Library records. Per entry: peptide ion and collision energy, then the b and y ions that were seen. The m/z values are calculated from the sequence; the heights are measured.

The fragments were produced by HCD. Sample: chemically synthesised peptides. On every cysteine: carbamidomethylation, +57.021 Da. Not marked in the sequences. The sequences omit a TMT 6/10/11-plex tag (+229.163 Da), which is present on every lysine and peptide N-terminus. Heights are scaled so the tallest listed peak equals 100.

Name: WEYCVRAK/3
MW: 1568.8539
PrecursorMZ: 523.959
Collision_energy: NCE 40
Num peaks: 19
302.211 3 y3++
351.745 7 y4++
376.276 57 y1
416.250 22 b1
431.760 4 y5++
447.313 68 y2
513.292 32 y6++
545.292 80 b2
562.281 10 b6++
577.813 14 y7++
597.800 1 b7++
603.414 2 y3
702.482 2 y4
708.355 100 b3
862.513 5 y5
868.386 29 b4
967.455 7 b5
1025.576 8 y6
1154.619 10 y7

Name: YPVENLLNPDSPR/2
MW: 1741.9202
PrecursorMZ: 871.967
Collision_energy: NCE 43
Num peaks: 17
175.119 30 y1
272.172 17 y2
359.204 100 y3
393.234 58 b1
490.286 6 b2
571.283 15 y5
589.355 9 b3
685.326 6 y6
718.397 12 b4
798.410 8 y7
832.440 23 b5
911.495 3 y8
945.524 9 b6
1025.537 6 y9
1058.608 3 b7
1154.580 4 y10
1350.701 22 y12

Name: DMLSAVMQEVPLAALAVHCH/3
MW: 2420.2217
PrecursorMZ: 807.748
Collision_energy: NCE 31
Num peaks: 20
156.077 19 y1
316.107 7 y2
453.166 24 y3
544.787 38 y10++
552.235 9 y4
589.322 5 b3
594.321 8 y11++
623.272 16 y5
676.354 5 b4
736.356 9 y6
747.391 35 b5
846.459 99 b6
878.430 15 y8
977.500 37 b7
991.514 6 y9
1088.567 100 y10
1105.558 10 b8
1187.635 7 y11
1234.601 25 b9
1333.669 19 b10

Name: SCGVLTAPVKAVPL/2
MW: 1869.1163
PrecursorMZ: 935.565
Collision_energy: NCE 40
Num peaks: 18
229.155 12 y2
317.202 15 b1
477.233 10 b2
534.254 26 b3
633.323 47 b4
736.439 100 b10++
746.407 39 b5
756.518 3 y5
771.958 58 b11++
821.492 12 b12++
847.455 42 b6
918.492 47 b7
952.639 7 y7
1015.544 5 b8
1023.676 2 y8
1114.613 10 b9
1124.724 2 y9
1471.871 1 b10

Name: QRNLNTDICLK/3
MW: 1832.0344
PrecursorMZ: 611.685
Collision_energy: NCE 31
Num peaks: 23
257.669 2 b2++
314.690 4 b3++
325.199 5 y3++
358.229 1 b1
371.232 1 b4++
376.276 20 y1
381.741 1 y4++
428.254 5 b5++
478.777 4 b6++
489.360 18 y2
536.291 100 b7++
592.833 12 b8++
649.390 30 y3
672.848 12 b9++
729.390 4 b10++
738.414 4 y10++
762.474 29 y4
855.500 1 b5
877.501 5 y5
978.549 2 y6
1071.574 6 b7
1092.592 1 y7
1184.658 1 b8

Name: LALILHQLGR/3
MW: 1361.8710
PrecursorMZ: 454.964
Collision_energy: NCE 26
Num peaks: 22
175.119 5 y1
232.140 8 y2
305.675 85 y5++
343.254 3 b1
345.224 31 y3
362.217 30 y6++
414.291 13 b2
418.759 5 y7++
445.805 32 b6++
473.283 89 y4
475.301 2 y8++
509.834 25 b7++
510.819 4 y9++
527.375 76 b3
566.376 5 b8++
594.887 4 b9++
610.342 90 y5
640.460 100 b4
723.426 28 y6
753.544 72 b5
836.510 3 y7
890.602 2 b6

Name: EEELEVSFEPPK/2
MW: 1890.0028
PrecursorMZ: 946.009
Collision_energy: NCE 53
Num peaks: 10
359.213 77 b1
376.276 55 y1
473.328 51 y2
488.255 75 b2
570.381 8 y3
617.298 100 b3
702.385 16 y10++
730.382 31 b4
859.425 32 b5
958.493 4 b6

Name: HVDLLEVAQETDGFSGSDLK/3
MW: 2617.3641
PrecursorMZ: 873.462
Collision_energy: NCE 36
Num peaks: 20
347.708 13 b4++
376.276 60 y1
404.250 13 b5++
468.771 70 b6++
489.360 58 y2
518.305 41 b7++
581.324 25 b3
604.387 10 y3
691.419 11 y4
694.409 47 b4
748.440 53 y5
807.493 40 b5
835.472 65 y6
936.535 100 b6
982.541 9 y7
1035.604 35 b7
1039.562 14 y8
1106.641 31 b8
1154.589 12 y9
1255.637 13 y10

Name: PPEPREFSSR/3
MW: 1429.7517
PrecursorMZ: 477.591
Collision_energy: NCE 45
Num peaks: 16
175.119 100 y1
262.151 15 y2
327.223 34 b1
349.183 23 y3
391.201 8 y6++
403.740 5 b5++
424.276 3 b2
439.728 84 y7++
496.251 52 y4
541.795 2 b7++
552.775 6 y9++
553.318 63 b3
625.294 55 y5
781.395 1 y6
878.448 3 y7
1104.543 2 y9

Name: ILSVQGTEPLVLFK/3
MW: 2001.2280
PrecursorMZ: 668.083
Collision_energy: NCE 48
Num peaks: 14
343.254 64 b1
376.276 68 y1
456.338 46 b2
473.320 95 y6++
523.344 68 y2
543.370 100 b3
636.428 46 y3
642.439 49 b4
735.497 22 y4
770.497 27 b5
827.519 16 b6
928.567 6 b7
945.633 5 y6
1057.609 8 b8

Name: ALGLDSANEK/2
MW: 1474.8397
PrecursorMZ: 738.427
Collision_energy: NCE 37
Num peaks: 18
301.207 100 b1
376.276 54 y1
414.291 47 b2
471.313 47 b3
505.318 21 y2
584.397 21 b4
619.361 28 y3
690.398 20 y4
699.424 87 b5
777.430 69 y5
786.456 23 b6
857.493 15 b7
892.457 29 y6
971.536 18 b8
1005.541 9 y7
1062.563 35 y8
1100.578 15 b9
1175.647 23 y9

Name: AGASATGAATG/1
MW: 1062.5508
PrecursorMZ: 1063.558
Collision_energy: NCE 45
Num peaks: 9
177.087 4 y2
301.207 71 b1
358.229 100 b2
429.266 88 b3
516.298 85 b4
587.335 26 b5
688.383 16 b6
745.404 18 b7
816.441 2 b8

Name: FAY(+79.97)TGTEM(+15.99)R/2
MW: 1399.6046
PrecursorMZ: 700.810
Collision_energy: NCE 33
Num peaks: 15
175.119 100 y1
322.154 75 y2
377.239 72 b1
448.276 34 b2
451.197 9 y3
552.245 9 y4
609.266 6 y5
691.305 35 b3
710.314 9 y6
792.353 13 b4
849.375 16 b5
950.422 12 b6
1024.380 12 y8
1079.465 71 b7
1226.500 15 b8

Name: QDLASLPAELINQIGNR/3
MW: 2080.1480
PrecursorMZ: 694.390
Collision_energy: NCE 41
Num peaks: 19
175.119 27 y1
289.162 5 y2
346.183 25 y3
358.229 12 b1
459.267 22 y4
473.256 71 b2
586.340 46 b3
587.326 19 y5
657.377 58 b4
701.369 51 y6
744.409 100 b5
814.453 37 y7
857.493 49 b6
927.537 24 y8
1025.583 5 b8
1056.580 18 y9
1127.617 16 y10
1154.625 10 b9
1224.670 25 y11